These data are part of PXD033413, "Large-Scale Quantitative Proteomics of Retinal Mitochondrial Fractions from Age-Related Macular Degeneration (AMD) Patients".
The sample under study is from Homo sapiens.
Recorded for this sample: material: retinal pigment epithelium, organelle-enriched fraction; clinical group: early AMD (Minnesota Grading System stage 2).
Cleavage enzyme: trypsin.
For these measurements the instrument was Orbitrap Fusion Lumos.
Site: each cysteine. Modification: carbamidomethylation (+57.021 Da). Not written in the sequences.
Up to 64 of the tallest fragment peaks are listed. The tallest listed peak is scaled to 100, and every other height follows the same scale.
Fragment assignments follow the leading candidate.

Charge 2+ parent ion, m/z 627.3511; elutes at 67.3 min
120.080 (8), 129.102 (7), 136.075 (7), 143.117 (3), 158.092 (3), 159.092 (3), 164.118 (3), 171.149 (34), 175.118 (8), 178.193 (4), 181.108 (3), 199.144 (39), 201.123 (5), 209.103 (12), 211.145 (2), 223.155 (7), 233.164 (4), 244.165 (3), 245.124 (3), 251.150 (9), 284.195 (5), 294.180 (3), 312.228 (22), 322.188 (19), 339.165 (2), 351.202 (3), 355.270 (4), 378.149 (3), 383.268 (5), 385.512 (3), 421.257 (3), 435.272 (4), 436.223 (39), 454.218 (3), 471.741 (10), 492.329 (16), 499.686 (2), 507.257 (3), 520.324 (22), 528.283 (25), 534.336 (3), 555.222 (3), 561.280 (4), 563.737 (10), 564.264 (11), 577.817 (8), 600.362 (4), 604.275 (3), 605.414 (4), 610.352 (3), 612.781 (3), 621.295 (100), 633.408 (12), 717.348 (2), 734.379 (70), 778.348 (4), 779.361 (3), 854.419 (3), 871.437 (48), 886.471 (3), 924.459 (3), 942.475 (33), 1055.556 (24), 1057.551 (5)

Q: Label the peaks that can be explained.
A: 158.09 = y1-NH3; 171.15 = a2; 175.12 = y1; 181.11 = int AH-CO; 199.14 = b2; 209.10 = int AH; 223.16 = int HL-CO; 245.12 = y2-NH3; 251.15 = int HL; 284.20 = int VLA; 312.23 = b3; 322.19 = int LAH; 355.27 = a4; 383.27 = b4; 421.26 = int VLAH; 435.27 = int LAHL; 436.22 = y9 2+; 471.74 = y10 2+; 492.33 = a5; 507.26 = y5; 520.32 = b5; 528.28 = y11 2+; 577.82 = y12 2+; 605.41 = a6; 621.30 = y7; 633.41 = b6; 717.35 = y8-NH3; 734.38 = y8; 854.42 = y9-NH3; 871.44 = y9; 924.46 = y10-H2O; 942.48 = y10; 1055.56 = y11

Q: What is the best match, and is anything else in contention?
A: VVLAHLGGGSTSR (99%)